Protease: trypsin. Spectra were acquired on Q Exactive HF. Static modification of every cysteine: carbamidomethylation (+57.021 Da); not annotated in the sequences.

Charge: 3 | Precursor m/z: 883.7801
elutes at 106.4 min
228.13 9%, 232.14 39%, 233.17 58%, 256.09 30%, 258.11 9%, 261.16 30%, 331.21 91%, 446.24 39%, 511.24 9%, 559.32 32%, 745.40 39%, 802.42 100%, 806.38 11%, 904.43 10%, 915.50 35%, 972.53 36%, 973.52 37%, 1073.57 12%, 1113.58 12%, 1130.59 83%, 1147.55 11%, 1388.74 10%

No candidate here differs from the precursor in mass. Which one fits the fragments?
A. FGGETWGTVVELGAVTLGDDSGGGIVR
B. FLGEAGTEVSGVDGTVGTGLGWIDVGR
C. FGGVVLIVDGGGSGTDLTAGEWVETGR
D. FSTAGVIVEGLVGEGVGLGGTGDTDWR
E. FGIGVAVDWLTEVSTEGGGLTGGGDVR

Answer: B
How many b and y ions does each candidate match? 0 for A, 13 for B, 1 for C, 0 for D and 1 for E.

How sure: 0.99
Ion assignments:
232.14: y2
331.21: y3
446.24: y4
559.32: y5
745.40: y6
802.42: y7
915.50: y8
972.53: y9
1073.57: y10
1130.59: y11
261.16: b2
904.43: b9
1147.55: b12
233.17: a2
228.13: int(GLG)
258.11: int(GEA)
973.52: y9 13C